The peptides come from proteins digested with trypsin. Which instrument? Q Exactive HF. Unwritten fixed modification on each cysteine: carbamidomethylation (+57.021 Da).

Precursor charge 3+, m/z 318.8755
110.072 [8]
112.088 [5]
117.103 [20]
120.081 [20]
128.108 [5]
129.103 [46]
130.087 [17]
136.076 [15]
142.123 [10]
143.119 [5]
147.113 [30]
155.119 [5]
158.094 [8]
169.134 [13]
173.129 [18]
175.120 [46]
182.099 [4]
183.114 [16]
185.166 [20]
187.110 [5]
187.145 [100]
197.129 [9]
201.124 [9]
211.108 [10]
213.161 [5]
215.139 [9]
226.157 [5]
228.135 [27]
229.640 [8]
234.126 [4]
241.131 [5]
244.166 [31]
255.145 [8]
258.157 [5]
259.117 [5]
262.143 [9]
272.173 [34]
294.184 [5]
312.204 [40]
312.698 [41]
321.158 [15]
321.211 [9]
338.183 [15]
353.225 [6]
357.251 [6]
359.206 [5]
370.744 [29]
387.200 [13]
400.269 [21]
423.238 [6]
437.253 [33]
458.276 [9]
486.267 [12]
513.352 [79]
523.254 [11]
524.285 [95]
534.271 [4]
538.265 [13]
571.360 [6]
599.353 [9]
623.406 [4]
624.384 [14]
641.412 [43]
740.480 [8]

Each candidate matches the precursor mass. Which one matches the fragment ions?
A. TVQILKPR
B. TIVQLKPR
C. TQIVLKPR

B, that is, TIVQLKPR. b and y ions matched in the spectrum: 5 for A, 9 for B and 4 for C.

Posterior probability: 99%
Explained peaks: 175.120 is y1, 272.173 is y2, 400.269 is y3, 513.352 is y4, 641.412 is y5, 321.211 is y5^2, 740.480 is y6, 370.744 is y6^2, 215.139 is b2, 158.094 is y1-NH3, 255.145 is y2-NH3, 624.384 is y5-NH3, 312.698 is y5-NH3^2, 197.129 is b2-H2O, 187.145 is a2, 112.088 is imm. R-NH3